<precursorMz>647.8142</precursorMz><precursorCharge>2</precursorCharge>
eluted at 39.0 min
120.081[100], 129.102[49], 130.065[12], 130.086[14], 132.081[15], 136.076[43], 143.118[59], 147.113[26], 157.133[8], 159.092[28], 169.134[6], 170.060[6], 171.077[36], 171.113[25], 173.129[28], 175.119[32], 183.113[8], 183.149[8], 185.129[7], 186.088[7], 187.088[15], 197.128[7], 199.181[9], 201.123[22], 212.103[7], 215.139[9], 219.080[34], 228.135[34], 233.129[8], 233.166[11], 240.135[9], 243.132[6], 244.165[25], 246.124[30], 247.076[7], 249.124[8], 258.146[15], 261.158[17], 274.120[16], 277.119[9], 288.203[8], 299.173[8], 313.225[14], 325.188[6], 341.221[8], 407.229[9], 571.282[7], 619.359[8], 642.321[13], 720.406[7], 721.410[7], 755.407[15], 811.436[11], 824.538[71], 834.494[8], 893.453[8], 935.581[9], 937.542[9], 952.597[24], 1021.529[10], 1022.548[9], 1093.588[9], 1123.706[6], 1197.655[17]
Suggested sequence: SWQFDWALNK, high
Mods: none; Error: -0.3 ppm; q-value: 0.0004; Precursor neutral mass: 1293.614 Da
Assigned peaks: immonium F at 120.081, y1-H2O at 129.102, y1-NH3 at 130.086, y1 at 147.113, immonium W at 159.092, a2 at 246.124, y2 at 261.158, b2 at 274.120, int ALN at 299.173, y7 at 893.453, y8 at 1021.529

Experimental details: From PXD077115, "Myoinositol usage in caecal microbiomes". The biological material was derived from Gallus gallus. Culture cell pellets washed in PBS, lysed in SDS buffer, SDS-PAGE with in-gel trypsin digestion, C18 stage-tip cleanup; label-free LC-MS/MS on Orbitrap; protein-SIP analysis with Sipros4. Recorded for this sample: material: enrichment culture cell pellet from caecal digesta; treatment: 13C-labelled myo-inositol, 1 mM; dose: 1 mM; time: 8 hour incubation; medium: anaerobic minimal medium, 39 °C. Proteins were subjected to digestion with trypsin. The instrument in this experiment was Q Exactive HF; ions were fragmented by HCD.